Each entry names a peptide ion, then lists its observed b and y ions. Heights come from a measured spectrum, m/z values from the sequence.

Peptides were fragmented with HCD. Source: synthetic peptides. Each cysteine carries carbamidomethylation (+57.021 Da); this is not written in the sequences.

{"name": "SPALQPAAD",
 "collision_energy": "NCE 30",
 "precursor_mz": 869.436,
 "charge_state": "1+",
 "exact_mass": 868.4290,
 "mz": [134.045,185.092,205.082,256.129,276.119,369.213,373.172,497.272,501.230,736.399],
 "intensity": [7.0,26.0,10.0,100.0,9.0,72.0,92.0,97.0,9.0,9.0],
 "ann": ["y(1)","b(2)","y(2)","b(3)","y(3)","b(4)","y(4)","b(5)","y(5)","b(8)"]}

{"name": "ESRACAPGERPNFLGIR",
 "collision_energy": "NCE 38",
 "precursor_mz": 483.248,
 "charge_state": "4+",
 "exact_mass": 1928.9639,
 "mz": [175.119,288.203,302.629,338.148,345.224,373.183,408.740,419.235,458.309,486.791,551.312,579.823,600.981,604.251,605.377,628.349,663.304,663.867,675.288,719.420,816.473],
 "intensity": [26.0,1.0,2.0,4.0,16.0,4.0,2.0,8.0,7.0,10.0,7.0,58.0,5.0,16.0,3.0,100.0,4.0,3.0,7.0,3.0,26.0],
 "ann": ["y(1)","y(2)","b(5)^2","b(6)^2","y(3)","b(3)","y(7)^2","y(11)^3","y(4)","y(8)^2","y(9)^2","y(10)^2","y(16)^3","b(5)","y(5)","y(11)^2","b(12)^2","y(12)^2","b(6)","y(6)","y(7)"]}

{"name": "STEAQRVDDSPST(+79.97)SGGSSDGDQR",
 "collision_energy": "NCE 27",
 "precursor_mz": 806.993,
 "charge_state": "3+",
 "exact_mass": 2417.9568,
 "mz": [189.087,303.178,475.226,545.244,590.253,593.770,637.286,665.749,673.326,677.285,709.265,764.317,766.778,772.395,821.338,878.360,887.422,965.392,1002.449,1051.425,1089.481,1115.946,1233.438,1273.566],
 "intensity": [11.0,40.0,13.0,15.0,14.0,18.0,14.0,75.0,12.0,41.0,17.0,29.0,10.0,23.0,49.0,78.0,15.0,28.0,31.0,7.0,100.0,16.0,6.0,13.0],
 "ann": ["b(2)","y(2)","y(4)","b(10)^2","y(5)","b(11)^2","b(12)^2","y(13)^2","b(6)","y(6)","y(14)^2","y(7)","y(15)^2","b(7)","y(8)","y(9)","b(8)","y(10)","b(9)","y(20)^2","b(10)","y(21)^2","y(12)","b(12)"]}